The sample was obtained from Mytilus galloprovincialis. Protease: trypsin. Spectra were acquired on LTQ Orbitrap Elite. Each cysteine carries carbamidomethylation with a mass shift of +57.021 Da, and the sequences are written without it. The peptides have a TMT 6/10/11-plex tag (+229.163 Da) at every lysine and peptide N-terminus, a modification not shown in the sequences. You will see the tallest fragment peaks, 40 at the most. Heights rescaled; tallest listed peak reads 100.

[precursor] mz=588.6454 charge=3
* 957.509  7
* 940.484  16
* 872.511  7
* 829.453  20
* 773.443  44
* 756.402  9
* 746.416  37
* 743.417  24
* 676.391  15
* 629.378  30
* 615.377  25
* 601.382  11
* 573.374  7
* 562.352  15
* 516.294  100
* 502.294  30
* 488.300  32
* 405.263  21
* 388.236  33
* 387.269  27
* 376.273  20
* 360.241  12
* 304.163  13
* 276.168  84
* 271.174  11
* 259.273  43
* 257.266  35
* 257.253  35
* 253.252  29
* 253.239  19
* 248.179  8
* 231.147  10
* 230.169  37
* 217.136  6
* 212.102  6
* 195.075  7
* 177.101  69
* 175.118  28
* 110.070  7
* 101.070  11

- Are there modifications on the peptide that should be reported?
  Yes, oxidation on M7.

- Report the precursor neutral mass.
  1762.914 Da, i.e. (m/z − 1.00728) × 3.

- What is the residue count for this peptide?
  13 residues.

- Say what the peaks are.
  175.12 -> y1, 387.27 -> y3, 502.29 -> y4, 615.38 -> y5, 746.42 -> y6, 388.24 -> b2, 516.29 -> b3, 629.38 -> b4, 743.42 -> b5, 271.17 -> y2-NH3, 829.45 -> y7-CH4SO, 957.51 -> y8-CH4SO, 360.24 -> a2, 488.30 -> a3, 601.38 -> a4, 101.07 -> imm Q, 230.17 -> whole tag

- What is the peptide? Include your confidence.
    GTQLNQM(ox)MIDVLR: confident

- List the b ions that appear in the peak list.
  b2, b3, b4 and b5.

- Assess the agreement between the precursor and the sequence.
  From the calculated m/z, 588.6497, an error of -7.3 ppm follows.

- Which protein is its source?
  Collagen, type VI, alpha (MGAL_10B062015, A0A8B6DPQ7), residues 149 to 161; it is shared, with other genes numbering 1.